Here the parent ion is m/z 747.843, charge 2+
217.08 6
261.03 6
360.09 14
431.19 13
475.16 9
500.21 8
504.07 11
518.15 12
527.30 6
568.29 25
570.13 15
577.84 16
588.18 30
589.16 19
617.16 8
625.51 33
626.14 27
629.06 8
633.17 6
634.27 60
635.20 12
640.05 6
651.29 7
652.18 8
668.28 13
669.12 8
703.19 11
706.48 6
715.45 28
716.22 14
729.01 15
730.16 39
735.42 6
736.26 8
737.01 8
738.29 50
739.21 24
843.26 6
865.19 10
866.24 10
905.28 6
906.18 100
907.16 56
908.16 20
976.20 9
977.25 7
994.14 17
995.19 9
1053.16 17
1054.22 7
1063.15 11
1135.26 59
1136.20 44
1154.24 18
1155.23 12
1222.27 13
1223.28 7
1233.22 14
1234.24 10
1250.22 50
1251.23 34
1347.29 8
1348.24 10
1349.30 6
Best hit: MIDPNYQELEDK
Confidence: 98%
PTMs: none | Molecular formula: C64H99N15O24S | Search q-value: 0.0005 | From protein: Pirin-like protein (KP509_05G030000, A0A8T2UPZ2) | Location: 204-215 | Organism: Ceratopteris richardii
Ion assignments: 1135.26: y9, 1250.22: y10, 1136.20: y9 M+1, 1251.23: y10 M+1, 625.51: y10²⁺, 568.29: y9²⁺, 1233.22: b10, 360.09: b3, 504.07: y4, 1234.24: b10 M+1, 1348.24: b11, 1349.30: b11 M+1, 217.08: a2, 633.17: y5

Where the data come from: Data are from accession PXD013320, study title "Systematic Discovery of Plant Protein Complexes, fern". organism=Ceratopteris richardii. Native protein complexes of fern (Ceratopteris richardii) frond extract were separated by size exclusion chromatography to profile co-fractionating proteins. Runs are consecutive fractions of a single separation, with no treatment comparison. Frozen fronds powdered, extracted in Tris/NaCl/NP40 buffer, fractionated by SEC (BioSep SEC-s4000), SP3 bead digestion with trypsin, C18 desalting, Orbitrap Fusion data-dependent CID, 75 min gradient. The protein sample was treated with trypsin for digestion. The experiment used Orbitrap Fusion as its mass spectrometer. Fragment masses are of low resolution, good to about 0.5 m/z.